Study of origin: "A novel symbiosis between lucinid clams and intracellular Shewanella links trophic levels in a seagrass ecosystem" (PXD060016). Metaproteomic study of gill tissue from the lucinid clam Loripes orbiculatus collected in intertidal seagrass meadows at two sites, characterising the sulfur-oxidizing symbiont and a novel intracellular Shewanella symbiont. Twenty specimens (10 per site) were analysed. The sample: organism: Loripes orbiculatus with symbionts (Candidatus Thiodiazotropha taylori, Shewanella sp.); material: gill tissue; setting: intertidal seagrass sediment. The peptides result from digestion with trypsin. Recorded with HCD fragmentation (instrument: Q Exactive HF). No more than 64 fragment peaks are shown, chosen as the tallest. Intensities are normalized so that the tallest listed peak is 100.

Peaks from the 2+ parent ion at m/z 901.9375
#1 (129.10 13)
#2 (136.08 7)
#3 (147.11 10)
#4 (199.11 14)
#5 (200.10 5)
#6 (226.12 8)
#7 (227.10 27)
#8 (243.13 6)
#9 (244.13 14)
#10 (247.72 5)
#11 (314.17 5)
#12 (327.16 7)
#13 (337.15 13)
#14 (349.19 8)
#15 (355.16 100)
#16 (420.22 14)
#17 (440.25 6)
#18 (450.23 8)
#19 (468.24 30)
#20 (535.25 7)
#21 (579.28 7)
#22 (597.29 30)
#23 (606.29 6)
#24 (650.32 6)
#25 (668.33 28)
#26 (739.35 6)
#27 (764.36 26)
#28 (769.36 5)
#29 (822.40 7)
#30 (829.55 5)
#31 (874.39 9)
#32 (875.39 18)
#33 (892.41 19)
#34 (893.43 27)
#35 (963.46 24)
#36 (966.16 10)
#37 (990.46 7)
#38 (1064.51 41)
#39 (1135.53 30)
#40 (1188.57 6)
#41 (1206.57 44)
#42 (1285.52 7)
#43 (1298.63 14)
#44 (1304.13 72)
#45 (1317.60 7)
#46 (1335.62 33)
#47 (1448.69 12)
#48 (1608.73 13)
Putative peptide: [Delta:H(2)C(2)]-EAQLEAATAQGTADAAMK
Conf.: high
Theoretical neutral mass: 1801.8516 Da | Precursor mass error: +4.9 ppm | Share of listed intensity explained: 81% | Backbone bonds with an ion: 14 of 17 | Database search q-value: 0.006 | Protein: Lpp/OprI family alanine-zipper lipoprotein (JAZ07_04105, A0A9E4K9U5) | Protein positions: 46-63 | Observed mass: 1801.860 Da
Fragment matches:
129.10,y1-H2O
147.11,y1
199.11,a2
200.10,int AQ
226.12,int AAT-H2O
227.10,b2
243.13,int LE
244.13,int AAT
314.17,int LEA
327.16,a3
337.15,b3-H2O
349.19,y3
355.16,b3
420.22,y4
440.25,a4
450.23,b4-H2O
468.24,b4
535.25,y5
579.28,b5-H2O
597.29,b5
606.29,y6
650.32,b6-H2O
668.33,b6
739.35,b7
764.36,y8
822.40,b8-H2O
875.39,y9-NH3
892.41,y9
893.43,p-NH3 2+
963.46,y10
1064.51,y11
1135.53,y12
1188.57,y13-H2O
1206.57,y13
1317.60,y14-H2O
1335.62,y14
1448.69,y15